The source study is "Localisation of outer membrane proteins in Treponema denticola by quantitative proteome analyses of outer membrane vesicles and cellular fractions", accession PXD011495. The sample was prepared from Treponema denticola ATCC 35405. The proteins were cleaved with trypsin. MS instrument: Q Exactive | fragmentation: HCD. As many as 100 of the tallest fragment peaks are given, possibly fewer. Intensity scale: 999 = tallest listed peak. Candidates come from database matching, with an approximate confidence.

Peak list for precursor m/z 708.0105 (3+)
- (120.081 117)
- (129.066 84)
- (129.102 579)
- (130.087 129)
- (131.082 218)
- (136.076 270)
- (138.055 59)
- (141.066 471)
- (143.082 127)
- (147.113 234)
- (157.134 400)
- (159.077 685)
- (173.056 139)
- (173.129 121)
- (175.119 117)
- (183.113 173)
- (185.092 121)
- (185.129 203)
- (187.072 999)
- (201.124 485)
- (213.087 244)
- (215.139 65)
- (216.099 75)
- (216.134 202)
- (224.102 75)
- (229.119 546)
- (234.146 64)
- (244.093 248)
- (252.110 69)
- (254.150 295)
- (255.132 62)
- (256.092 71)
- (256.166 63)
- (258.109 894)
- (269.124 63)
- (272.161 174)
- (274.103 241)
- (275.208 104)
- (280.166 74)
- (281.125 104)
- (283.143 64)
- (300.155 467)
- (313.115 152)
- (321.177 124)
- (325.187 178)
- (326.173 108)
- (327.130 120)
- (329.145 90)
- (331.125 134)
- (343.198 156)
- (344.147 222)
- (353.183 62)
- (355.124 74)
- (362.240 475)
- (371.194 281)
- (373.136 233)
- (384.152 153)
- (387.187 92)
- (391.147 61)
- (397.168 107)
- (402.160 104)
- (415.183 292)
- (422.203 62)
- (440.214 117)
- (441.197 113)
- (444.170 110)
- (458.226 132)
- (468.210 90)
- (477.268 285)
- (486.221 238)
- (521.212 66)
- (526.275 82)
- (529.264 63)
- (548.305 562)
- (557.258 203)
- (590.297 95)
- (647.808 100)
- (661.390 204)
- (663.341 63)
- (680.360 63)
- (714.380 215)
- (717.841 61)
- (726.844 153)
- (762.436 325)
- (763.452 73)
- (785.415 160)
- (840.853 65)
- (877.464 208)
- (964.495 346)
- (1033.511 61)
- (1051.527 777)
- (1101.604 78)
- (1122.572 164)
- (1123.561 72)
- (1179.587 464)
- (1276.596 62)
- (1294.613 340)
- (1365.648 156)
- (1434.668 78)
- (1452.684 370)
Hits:
* ADLDAAISADGASSDTIADSKK, probability 0.99
Modified residues: none
Formula: C86H144N24O38
Calculated monoisotopic mass: 2121.0073 Da
Matched intensity: 74%
Bond coverage: 20 of 21
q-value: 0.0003
Source protein: Protein translocase subunit SecD (secD, Q73PW4)
Protein positions: 159-180
Taxon: Treponema denticola
Residues the ladder does not order: A1-D2
Peak annotations:
147.113  y1
275.208  y2
362.240  y3
477.268  y4
548.305  y5
661.390  y6
762.436  y7
877.464  y8
964.495  y9
1051.527  y10
1122.572  y11
1179.587  y12
590.297  y12^2+
1294.613  y13
647.808  y13^2+
1365.648  y14
1452.684  y15
726.844  y15^2+
187.072  b2
300.155  b3
415.183  b4
486.221  b5
557.258  b6
129.102  y1-H2O
130.087  y1-NH3
1033.511  y10-H2O
1276.596  y13-H2O
1434.668  y15-H2O
717.841  y15-H2O^2+
397.168  b4-H2O
468.210  b5-H2O
159.077  a2
272.161  a3
387.187  a4
458.226  a5
529.264  a6
129.066  internal-GA
143.082  internal-AA
157.134  internal-AI-CO
173.056  internal-DG
173.129  internal-IS-CO
183.113  internal-IS-H2O
185.129  internal-AI
201.124  internal-IS
215.139  internal-TI
216.099  internal-GAS
216.134  internal-SK
229.119  internal-DL
244.093  internal-ADG
256.092  internal-SAD-H2O
256.166  internal-AAI
258.109  internal-DAA
274.103  internal-SAD
331.125  internal-SADG
343.198  internal-AAIS
344.147  internal-DLD
371.194  internal-LDAA
391.147  internal-SSDT